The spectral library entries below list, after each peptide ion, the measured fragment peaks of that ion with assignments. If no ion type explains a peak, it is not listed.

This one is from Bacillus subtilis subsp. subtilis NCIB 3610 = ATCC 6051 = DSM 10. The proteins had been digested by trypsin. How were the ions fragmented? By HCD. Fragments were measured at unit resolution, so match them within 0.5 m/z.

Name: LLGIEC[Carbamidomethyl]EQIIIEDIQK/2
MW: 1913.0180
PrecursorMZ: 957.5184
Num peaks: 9
227.2 77 b(2)
284.2 100 b(3)
388.4 35 y(3)
503.3 53 y(4)
615.2 32 y(10)++ or y(5)-NH3
632.2 58 y(5)
745.3 82 y(6)
858.4 59 y(7)
971.8 47 y(8)
Assignment confidence: near certain, 99%

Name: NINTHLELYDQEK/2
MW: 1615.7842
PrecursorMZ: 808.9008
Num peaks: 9
228.2 100 b(2)
342.3 64 b(3)
443.2 98 b(4)
519.1 78 y(4)
580.2 54 b(5)
682.2 80 y(5)
795.3 68 y(6)
924.3 54 y(7)
1037.6 69 y(8)
Assignment confidence: near certain, 99%

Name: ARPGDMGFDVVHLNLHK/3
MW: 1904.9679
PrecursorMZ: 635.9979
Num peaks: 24
211.1 38 b(2)-NH3
228.2 37 b(2)
266.1 20 y(2)-H2O
284.1 26 y(2)
365.2 19 b(4)-NH3
497.2 41 b(5)
511.2 19 y(4)
523.7 21 b(10)++
624.3 29 y(5)
625.4 13 y(5) iso1
628.3 24 b(6)
630.3 35 prec-H2O+++
642.1 48 b(12)++
685.2 38 b(7)
686.3 13 b(7) iso1
698.7 28 b(13)++
755.8 69 b(14)++
761.2 37 y(6)
812.3 42 b(15)++
860.4 19 y(7)
947.3 100 b(9)
948.3 61 b(9) iso1
1046.4 24 b(10)
1145.5 34 b(11)
Assignment confidence: near certain, 99%

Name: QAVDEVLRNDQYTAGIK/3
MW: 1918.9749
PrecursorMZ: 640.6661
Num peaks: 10
245.1 23 y(5)++
397.2 53 b(4)-NH3
456.2 26 b(8)++
513.3 32 b(9)++
526.2 41 b(5)-NH3
624.3 78 b(6)-H2O
753.9 30 y(13)++
811.8 100 y(14)++
861.3 81 y(15)++
896.9 26 y(16)++
Assignment confidence: near certain, 99%